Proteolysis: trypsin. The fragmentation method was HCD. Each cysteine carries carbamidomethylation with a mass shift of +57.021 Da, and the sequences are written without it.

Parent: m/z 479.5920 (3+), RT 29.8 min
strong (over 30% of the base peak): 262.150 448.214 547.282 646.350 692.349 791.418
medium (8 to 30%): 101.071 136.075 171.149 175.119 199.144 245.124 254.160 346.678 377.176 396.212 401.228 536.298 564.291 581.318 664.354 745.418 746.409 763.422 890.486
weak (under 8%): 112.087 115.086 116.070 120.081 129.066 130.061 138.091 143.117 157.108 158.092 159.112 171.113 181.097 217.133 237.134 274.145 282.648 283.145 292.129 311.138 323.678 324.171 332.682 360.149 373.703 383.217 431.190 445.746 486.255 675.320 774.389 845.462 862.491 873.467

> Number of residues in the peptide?
The peptide has 12 residues.

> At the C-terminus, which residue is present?
R, arginine.

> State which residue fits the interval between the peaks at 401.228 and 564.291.
Gap 163.063: tyrosine (Y), residue mass 163.063.

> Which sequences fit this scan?
RPFYQVVVADSR (secure)

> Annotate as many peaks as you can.
y(1) 175.119, y(2) 262.150, y(3) 377.176, y(4) 448.214, y(5) 547.282, y(5)(2+) 274.145, y(6) 646.350, y(6)(2+) 323.678, y(7) 745.418, b(2) 254.160, b(3) 401.228, b(4) 564.291, b(4)(2+) 282.648, b(5) 692.349, b(5)(2+) 346.678, b(6) 791.418, b(6)(2+) 396.212, b(7) 890.486, b(7)(2+) 445.746, y(1)-18 157.108, y(1)-17 158.092, y(2)-17 245.124, y(3)-17 360.149, y(4)-17 431.190, b(2)-17 237.134, b(3)-18 383.217, b(5)-17 675.320, b(6)-17 774.389, a(4) 536.298, a(5) 664.354, a(6) 763.422, a(7) 862.491, VA-28 internal 143.117, VA internal 171.113, VV-28 internal 171.149, VV internal 199.144, FY-28 internal 283.145, YQ internal 292.129, FY internal 311.138, Imm-Q 101.071, Imm-R-17 112.087, Imm-F 120.081, Imm-Y 136.075

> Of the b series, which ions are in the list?
b2, b3, b4, b5, b6 and b7.

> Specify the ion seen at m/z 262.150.
The annotation at m/z 262.150 is y(2), which stands for the last 2 residues (SR), charge 1+.

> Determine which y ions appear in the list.
y1, y2, y3, y4, y5, y6 and y7.

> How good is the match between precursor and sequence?
The calculated value is m/z 479.5930, and the resulting error is -2.1 ppm.